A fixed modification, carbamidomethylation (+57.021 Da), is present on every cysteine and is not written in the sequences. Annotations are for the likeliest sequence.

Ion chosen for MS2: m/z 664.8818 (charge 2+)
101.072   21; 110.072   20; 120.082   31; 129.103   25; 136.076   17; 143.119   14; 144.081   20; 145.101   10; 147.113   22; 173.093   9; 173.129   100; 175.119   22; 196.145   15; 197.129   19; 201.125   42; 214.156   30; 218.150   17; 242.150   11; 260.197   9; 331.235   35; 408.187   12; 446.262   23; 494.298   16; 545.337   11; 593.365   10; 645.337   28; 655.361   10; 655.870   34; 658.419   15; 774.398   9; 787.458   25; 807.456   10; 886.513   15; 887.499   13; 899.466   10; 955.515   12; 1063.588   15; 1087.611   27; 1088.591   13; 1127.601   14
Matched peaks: no ion series assigned
Matches: unknown
Observed mass: 1327.749 Da

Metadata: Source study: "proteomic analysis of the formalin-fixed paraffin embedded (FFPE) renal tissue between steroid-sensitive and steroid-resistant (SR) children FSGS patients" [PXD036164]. The sample under study is from Homo sapiens. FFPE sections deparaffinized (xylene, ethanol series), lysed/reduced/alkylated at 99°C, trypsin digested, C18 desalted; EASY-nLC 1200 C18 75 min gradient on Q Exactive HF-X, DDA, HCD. The protein sample was treated with trypsin for digestion. For these spectra the fragmentation method was HCD.